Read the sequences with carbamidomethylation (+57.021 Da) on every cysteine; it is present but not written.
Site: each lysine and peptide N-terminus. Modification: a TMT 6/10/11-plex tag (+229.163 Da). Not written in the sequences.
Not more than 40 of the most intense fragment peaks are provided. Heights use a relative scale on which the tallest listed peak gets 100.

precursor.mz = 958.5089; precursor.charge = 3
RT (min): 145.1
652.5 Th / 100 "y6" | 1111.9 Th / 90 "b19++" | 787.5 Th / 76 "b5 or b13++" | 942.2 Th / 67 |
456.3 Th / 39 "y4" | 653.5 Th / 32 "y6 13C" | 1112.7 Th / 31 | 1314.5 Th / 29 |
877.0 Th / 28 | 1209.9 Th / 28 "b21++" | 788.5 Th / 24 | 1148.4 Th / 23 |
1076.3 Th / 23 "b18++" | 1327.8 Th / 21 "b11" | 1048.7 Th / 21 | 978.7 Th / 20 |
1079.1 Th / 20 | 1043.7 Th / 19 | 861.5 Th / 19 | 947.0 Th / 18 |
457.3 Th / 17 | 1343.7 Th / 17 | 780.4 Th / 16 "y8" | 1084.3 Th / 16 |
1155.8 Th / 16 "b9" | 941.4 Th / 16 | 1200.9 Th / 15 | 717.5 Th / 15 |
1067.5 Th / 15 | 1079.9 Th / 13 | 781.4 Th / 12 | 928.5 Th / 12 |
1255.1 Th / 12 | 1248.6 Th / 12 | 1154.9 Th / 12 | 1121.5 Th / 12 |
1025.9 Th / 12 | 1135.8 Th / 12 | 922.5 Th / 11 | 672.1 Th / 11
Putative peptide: SEVEIPATVTAFVFEEDGAPVPALR
Match probability: 0.90
Formula: C128[13C]4H206N29[15N]O41
Matched intensity: 44%
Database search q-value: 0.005
Organism: Homo sapiens
Observed mass: 2872.505 Da

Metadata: Biological source: Homo sapiens. Proximity-labeling proteomics compared the interaction partners of the closely related G protein subunits Gαi1 and Gαi2 to explain why Gαi1 engages targets such as PDZ-RhoGEF more strongly. Labeled proteins were digested on bead, multiplexed with TMT 11-plex and fractionated, so each run mixes all conditions. On-bead tryptic digestion of proximity-labeled proteins, TMT 11-plex labeling, high-pH reversed-phase fractionation into eight fractions; nanoLC C18 50 cm, Orbitrap Fusion with multinotch SPS-MS3 quantitation. The proteins underwent trypsin digestion. Setup: Orbitrap Fusion, CID. Fragment masses are of low resolution, good to about 0.5 m/z.